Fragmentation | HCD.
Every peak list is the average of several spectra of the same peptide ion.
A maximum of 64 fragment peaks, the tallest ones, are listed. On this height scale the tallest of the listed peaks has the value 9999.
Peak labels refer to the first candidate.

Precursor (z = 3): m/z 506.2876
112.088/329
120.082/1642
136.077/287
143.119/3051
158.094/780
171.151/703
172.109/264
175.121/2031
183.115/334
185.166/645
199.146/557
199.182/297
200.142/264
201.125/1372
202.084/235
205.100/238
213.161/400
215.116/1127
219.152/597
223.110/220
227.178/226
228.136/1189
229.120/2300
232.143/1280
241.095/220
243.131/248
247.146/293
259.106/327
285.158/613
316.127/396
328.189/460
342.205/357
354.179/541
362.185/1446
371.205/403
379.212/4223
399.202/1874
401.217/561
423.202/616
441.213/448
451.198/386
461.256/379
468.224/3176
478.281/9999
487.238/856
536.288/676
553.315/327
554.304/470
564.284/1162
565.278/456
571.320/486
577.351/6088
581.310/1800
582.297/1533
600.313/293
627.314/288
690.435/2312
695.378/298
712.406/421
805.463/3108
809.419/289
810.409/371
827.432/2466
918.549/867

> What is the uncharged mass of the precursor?
1515.841 Da; that is (m/z − 1.00728) times 3.

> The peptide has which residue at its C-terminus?
Arginine, i.e. R.

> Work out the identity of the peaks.
175.12 y1 +R; 232.14 y2 +G; 379.21 y3 +F; 478.28 y4 +V; 577.35 y5 +V; 690.44 y6 +L; 805.46 y7 +D; 918.55 y8 +L; 228.14 b2 +(+57.02)-LG; 285.16 b3 +G; 399.20 b4 +N; 712.41 b7 +SLL; 827.43 b8 +D; 158.09 y1-NH3; 215.12 y2-NH3; 362.19 y3-NH3; 461.26 y4-NH3; 468.22 b5-H2O; 581.31 b6-H2O; 582.30 b6-NH3; 695.38 b7-NH3; 809.42 b8-H2O; 810.41 b8-NH3; 143.12 a1; 200.14 a2; 371.21 a4; 171.15 int(VV-CO); 183.12 int(SL-H2O); 185.17 int(LV-CO); 199.15 int(VV); 199.18 int(LL-CO); 201.13 int(SL); 202.08 int(NS); 205.10 int(FG); 213.16 int(LV); 219.15 int(VF-CO); 227.18 int(LL); 229.12 int(LD); 241.10 int(GNS-H2O); 247.15 int(VF); 259.11 int(GNS); 316.13 int(GGNS); 328.19 int(DLV); 342.21 int(LLD); 112.09 immonium R-NH3; 120.08 immonium F

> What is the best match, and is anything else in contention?
(+57.02)-LGGNSLLDLVVFGR
Posterior probability: 0.99